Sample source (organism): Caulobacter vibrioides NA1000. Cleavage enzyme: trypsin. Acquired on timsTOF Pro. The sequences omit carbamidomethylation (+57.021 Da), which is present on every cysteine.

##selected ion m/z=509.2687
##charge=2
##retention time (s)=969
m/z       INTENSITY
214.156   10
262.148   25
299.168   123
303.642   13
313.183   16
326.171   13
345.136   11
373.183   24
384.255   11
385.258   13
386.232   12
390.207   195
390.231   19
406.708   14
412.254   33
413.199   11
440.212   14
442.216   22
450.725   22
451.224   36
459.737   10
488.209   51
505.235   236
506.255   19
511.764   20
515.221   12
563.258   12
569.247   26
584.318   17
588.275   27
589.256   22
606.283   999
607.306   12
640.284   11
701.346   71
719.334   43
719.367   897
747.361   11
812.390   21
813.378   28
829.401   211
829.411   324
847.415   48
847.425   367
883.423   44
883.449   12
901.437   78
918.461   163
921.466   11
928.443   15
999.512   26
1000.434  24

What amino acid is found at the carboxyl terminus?
Arginine (R)

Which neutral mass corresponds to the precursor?
(m/z − 1.00728) × 2 = 1016.523 Da.

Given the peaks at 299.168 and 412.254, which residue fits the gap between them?
The interval measures 113.086 and matches leucine or isoleucine (L/I), residue mass 113.084.

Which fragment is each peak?
m/z 262.148: y2
m/z 390.207: y3
m/z 505.235: y4
m/z 606.283: y5
m/z 303.642: y5++
m/z 719.367: y6
m/z 847.425: y7
m/z 918.461: y8
m/z 459.737: y8++
m/z 299.168: b3
m/z 412.254: b4
m/z 373.183: y3-NH3
m/z 488.209: y4-NH3
m/z 588.275: y5-H2O
m/z 589.256: y5-NH3
m/z 829.411: y7-H2O
m/z 901.437: y8-NH3
m/z 450.725: y8-H2O++
m/z 451.224: y8-NH3++

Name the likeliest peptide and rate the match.
VAQLTDQSR, almost certain

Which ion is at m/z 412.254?
Ion b4 is the peak at m/z 412.254: the first 4 residues (VAQL), charge 1+.